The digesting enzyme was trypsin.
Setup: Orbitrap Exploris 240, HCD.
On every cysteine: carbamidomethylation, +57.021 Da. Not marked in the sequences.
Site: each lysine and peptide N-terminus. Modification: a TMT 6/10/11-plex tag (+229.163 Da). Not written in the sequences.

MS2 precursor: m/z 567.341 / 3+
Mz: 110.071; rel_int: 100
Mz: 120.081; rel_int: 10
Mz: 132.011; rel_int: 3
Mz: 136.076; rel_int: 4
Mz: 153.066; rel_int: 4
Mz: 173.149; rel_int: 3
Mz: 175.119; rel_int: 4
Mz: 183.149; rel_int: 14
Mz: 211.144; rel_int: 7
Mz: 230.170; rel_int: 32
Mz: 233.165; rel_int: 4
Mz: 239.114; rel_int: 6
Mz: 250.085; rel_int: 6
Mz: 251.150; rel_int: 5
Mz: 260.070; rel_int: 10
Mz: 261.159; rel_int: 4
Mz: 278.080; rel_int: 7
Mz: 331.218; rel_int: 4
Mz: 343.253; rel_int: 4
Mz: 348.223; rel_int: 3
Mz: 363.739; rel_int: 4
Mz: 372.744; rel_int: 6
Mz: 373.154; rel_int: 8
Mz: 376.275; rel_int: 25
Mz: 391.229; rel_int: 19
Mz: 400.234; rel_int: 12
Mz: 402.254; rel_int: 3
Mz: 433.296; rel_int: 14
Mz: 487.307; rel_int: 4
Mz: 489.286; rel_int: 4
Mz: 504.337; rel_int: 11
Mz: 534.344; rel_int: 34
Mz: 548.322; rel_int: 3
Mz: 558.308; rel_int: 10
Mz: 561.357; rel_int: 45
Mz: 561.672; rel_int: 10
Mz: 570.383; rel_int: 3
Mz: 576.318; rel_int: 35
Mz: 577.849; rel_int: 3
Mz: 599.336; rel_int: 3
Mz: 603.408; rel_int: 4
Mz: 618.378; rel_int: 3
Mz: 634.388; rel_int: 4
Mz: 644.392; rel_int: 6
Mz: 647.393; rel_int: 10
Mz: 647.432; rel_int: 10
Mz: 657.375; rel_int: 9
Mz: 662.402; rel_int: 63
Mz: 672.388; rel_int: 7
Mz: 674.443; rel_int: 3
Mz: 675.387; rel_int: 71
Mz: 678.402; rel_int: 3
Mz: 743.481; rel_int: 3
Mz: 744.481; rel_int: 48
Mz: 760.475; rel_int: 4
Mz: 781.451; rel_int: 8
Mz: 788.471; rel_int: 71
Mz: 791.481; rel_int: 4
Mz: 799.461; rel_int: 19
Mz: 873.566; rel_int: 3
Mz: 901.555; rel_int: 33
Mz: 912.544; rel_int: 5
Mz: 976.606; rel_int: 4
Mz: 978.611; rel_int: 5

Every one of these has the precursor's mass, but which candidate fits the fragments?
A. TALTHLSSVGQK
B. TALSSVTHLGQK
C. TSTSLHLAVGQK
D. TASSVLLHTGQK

TASSVLLHTGQK, listed as D.

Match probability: 99%
Fragment annotation: immonium H (110.07), b5 (675.39), b6 (788.47), y4 (662.40), y3 (561.36), b4 (576.32), b7 (901.56), intact tag (230.17), y1 (376.28), y5 (799.46), y5-H2O²⁺ (391.23), y5²⁺ (400.23), y2 (504.34), a5 (647.39), b4-H2O (558.31), b5-H2O (657.38), y5-H2O (781.45), internal HT (239.11), y4-H2O (644.39), internal LH (251.15), y6 (912.54), b1 (331.22), b3 (489.29), y2-NH3 (487.31), a6 (760.48), b2 (402.25), a4 (548.32), a7 (873.57)